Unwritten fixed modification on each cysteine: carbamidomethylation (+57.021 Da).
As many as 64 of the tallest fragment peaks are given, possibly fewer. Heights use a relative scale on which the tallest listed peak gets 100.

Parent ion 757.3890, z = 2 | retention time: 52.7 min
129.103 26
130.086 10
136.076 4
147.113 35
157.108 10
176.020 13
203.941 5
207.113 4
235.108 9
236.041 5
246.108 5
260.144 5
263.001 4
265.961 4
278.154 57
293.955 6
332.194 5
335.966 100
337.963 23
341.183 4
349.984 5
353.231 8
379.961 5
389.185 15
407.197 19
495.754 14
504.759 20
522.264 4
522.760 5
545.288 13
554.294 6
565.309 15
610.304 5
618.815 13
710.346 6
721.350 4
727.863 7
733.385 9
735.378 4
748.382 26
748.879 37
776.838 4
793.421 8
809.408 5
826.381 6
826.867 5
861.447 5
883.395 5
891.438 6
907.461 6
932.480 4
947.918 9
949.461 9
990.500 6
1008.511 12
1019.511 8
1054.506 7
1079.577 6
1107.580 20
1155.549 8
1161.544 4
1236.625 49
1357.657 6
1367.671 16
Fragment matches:
147.113 y1 +K
278.154 y2 +M
407.197 y3 +E
721.350 y6 +NTV
949.461 y8 +VE
1161.544 y10 +PD
1357.657 y12 +PV
353.231 b3 +RPV
565.309 b5 +PD
793.421 b7 +VE
907.461 b8 +N
1008.511 b9 +T
504.759 b9++
1107.580 b10 +V
554.294 b10++
1236.625 b11 +E
618.815 b11++
1367.671 b12 +M
129.103 y1-H2O
130.086 y1-NH3
260.144 y2-H2O
389.185 y3-H2O
990.500 b9-H2O
495.754 b9-H2O++
545.288 b10-H2O++
610.304 b11-NH3++
748.382 parent-H2O++
748.879 parent-NH3++
Top candidate: RPVPDVENTVEMK
Probability: 0.99
PTMs: none
Precursor mass error: +1.9 ppm
Intensity explained: 59%
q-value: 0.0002
Observed mass: 1512.763 Da
Order taken from the database: P2-V3, P4-D5, V6-E7

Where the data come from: Species listed for the study: Caenorhabditis briggsae and Pristionchus pacificus. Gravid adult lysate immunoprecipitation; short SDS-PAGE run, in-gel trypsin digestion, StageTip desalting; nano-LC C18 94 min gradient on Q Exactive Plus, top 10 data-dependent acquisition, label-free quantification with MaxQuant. Sample details: material: whole animals (gravid adults); genotype: wild type; treatment: IgG control (rabbit IgG); time: adult; extract: immunoprecipitation. Digestion: trypsin. Fragment spectra were generated by HCD and measured on Q Exactive Plus.